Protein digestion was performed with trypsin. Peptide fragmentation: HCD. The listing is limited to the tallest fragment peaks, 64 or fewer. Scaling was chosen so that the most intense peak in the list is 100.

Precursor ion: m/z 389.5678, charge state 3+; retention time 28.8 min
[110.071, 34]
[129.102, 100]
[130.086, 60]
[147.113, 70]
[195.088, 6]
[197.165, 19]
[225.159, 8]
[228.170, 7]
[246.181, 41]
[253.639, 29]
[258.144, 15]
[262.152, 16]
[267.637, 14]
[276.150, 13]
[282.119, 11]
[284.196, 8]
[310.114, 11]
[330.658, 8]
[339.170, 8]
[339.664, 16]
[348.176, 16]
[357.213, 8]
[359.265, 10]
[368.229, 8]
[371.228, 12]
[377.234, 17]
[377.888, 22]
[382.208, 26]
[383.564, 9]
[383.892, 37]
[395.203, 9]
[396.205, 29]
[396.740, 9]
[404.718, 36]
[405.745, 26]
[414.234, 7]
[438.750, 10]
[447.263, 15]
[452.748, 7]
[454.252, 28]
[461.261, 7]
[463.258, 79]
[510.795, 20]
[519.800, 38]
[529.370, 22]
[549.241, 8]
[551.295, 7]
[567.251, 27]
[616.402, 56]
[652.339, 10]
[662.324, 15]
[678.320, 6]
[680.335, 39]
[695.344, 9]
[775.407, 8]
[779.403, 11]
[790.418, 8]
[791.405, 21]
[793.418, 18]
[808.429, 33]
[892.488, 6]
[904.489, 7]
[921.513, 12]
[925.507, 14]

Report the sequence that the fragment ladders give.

From precursor m/z 389.5678 and charge 3+, the neutral mass comes to 1165.682 Da.

Series: y; read from: C-terminus; start: water plus a proton (19.018):
y1 147.113: +128.095 = K
y2 246.181: +99.068 = V
y3 359.265: +113.084 = L/I
y5 529.370: +170.105 = possibly A + V, or G + L/I (order not shown)
y6 616.402: +87.032 = S
y ion 925.507: +309.105 = an open gap
Step from the final y ion to the whole peptide (MH+): 241.18 = possibly K + L/I (order not shown)

b series, read from the N-terminus, starting from a proton (1.007):
b ion 357.213: +356.206 = an open gap
b ion 414.234: +57.021 = G
b ion 551.295: +137.061 = H
b ion 695.344: +144.049 = possibly G + S (order not shown)
b ion 808.429: +113.085 = L/I
b ion 921.513: +113.084 = L/I
Delta (MH+ - H2O - last b): 227.17 = possibly K + V (order not shown)

The complement of y 925.507 lies 115.02 from b 357.213: perhaps D
The complement of y 529.370 lies 57.02 from b 695.344: G

Together the steps give [241.18][115.02]GHSGLLVK, with each open stretch written as its mass. Each L may be isoleucine.

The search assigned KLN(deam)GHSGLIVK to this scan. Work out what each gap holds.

241.18 Da is KL, whose residues add up to 241.179.
115.02 Da is N(deam), whose residues add up to 115.027.
Total: 1165.682 Da calculated, 1165.682 Da from the precursor.

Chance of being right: 99%
Assigned peaks:
* 110.071 = immonium H
* 129.102 = y1-18
* 130.086 = y1-17
* 147.113 = y1
* 195.088 = internal GH
* 225.159 = b2-17
* 228.170 = y2-18
* 246.181 = y2
* 258.144 = internal SGL
* 267.637 = b5-17^2
* 276.150 = b5^2
* 282.119 = internal GHS
* 284.196 = internal GLI
* 310.114 = internal N(deam)GH
* 339.170 = b7-18^2
* 339.664 = b7-17^2
* 348.176 = b7^2
* 357.213 = b3
* 359.265 = y3
* 368.229 = y7-18^2
* 371.228 = internal SGLI
* 377.234 = y7^2
* 383.564 = prec-18^3
* 383.892 = prec-17^3
* 395.203 = internal HSGL
* 396.205 = b8-17^2
* 396.740 = y8-18^2
* 404.718 = b8^2
* 405.745 = y8^2
* 414.234 = b4
* 452.748 = b9-17^2
* 454.252 = y9-18^2
* 461.261 = b9^2
* 463.258 = y9^2
* 510.795 = b10^2
* 519.800 = y10^2
* 529.370 = y5
* 551.295 = b5
* 616.402 = y6
* 678.320 = b7-17
* 695.344 = b7
* 790.418 = b8-18
* 791.405 = b8-17
* 808.429 = b8
* 904.489 = b9-17
* 921.513 = b9
* 925.507 = y9